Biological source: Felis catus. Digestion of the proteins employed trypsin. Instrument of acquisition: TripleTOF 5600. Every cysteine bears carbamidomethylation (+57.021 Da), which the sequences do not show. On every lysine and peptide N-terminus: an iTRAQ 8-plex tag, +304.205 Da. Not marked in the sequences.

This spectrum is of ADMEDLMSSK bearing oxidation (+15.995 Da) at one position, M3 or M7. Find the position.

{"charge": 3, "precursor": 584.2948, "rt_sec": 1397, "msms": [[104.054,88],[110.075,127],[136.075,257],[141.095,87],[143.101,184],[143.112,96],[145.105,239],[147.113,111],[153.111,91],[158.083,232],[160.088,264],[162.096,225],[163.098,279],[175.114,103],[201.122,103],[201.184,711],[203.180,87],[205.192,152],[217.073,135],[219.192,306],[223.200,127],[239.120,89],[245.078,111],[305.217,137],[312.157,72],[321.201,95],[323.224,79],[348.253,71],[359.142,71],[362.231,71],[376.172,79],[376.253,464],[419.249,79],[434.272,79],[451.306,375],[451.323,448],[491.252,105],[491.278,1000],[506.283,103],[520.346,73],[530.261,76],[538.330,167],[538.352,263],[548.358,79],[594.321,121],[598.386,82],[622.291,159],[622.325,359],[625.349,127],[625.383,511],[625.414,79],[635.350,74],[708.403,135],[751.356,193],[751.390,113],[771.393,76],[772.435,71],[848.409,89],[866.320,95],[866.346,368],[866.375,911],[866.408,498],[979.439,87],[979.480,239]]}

ADMEDLM[+15.9949]SSK, with M7 as the site. A modification at M7 accounts for b3 at 622.325, b5 at 866.375 and b6 at 979.480, whereas one at M3 does not.

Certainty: confident, 99%
Interpreted peaks: {"b2": 491.278, "b5": 866.375, "y3": 625.383, "b1": 376.253, "y1": 451.323, "b3": 622.325, "y2": 538.352, "b6": 979.480, "b4": 751.356, "y8-NH3++": 622.291, "a3": 594.321, "immonium M": 104.054, "y2-H2O": 520.346, "a1": 348.253}